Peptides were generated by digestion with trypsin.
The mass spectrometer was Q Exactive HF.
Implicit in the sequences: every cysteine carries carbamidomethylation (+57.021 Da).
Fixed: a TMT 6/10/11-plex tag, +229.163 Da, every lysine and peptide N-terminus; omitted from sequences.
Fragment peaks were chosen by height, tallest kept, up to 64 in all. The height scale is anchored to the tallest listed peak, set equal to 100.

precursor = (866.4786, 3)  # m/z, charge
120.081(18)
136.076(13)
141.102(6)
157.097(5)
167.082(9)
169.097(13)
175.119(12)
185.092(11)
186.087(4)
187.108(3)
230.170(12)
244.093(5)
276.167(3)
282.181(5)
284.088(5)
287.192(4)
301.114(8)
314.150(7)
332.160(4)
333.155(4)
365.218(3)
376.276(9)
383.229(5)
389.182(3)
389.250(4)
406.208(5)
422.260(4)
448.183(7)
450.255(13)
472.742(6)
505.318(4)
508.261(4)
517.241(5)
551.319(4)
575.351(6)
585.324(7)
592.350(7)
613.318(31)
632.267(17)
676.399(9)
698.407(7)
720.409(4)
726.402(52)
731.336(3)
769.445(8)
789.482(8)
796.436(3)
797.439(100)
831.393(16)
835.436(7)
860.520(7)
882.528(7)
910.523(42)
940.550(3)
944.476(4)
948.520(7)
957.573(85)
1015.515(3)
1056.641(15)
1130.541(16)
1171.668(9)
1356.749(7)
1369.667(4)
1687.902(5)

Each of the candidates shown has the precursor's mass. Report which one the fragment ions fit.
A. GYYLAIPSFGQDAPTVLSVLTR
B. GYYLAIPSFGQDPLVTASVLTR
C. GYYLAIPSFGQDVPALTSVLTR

C, which is GYYLAIPSFGQDVPALTSVLTR. How many b and y ions does each candidate match? 14 for A, 14 for B and 18 for C.

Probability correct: 99%
Assignments:
| m/z | ion |
|---|---|
| 797.44 | b5+ |
| 957.57 | y9+ |
| 726.40 | b4+ |
| 910.52 | b6+ |
| 613.32 | b3+ |
| 120.08 | immonium F |
| 632.27 | int(PSFGQD) |
| 1056.64 | y10+ |
| 136.08 | immonium Y |
| 169.10 | int(PA) |
| 450.26 | b2+ |
| 230.17 | whole tag |
| 175.12 | y1+ |
| 185.09 | int(PS) |
| 1171.67 | y11+ |
| 167.08 | int(PS-H2O) |
| 676.40 | y6+ |
| 301.11 | int(GQD) |
| 769.45 | a5+ |
| 789.48 | y7+ |
| 698.41 | a4+ |
| 882.53 | a6+ |
| 314.15 | int(PSF-H2O) |
| 448.18 | int(FGQD) |
| 585.32 | a3+ |
| 1356.75 | y13+ |
| 860.52 | y8+ |
| 141.10 | int(PA-CO) |
| 575.35 | y5+ |
| 157.10 | int(PS-CO) |
| 282.18 | int(AIP) |
| 244.09 | int(QD) |
| 517.24 | int(PSFGQ) |
| 383.23 | int(PALT) |
| 1687.90 | y16+ |
| 186.09 | int(GQ) |
| 422.26 | a2+ |
| 333.16 | int(FGQ) |
| 389.25 | y3+ |
| 332.16 | int(PSF) |
| 287.19 | b1+ |
| 187.11 | int(SV) |
| 389.18 | int(PSFG) |
| 940.55 | y9-NH3+ |
| 276.17 | y2+ |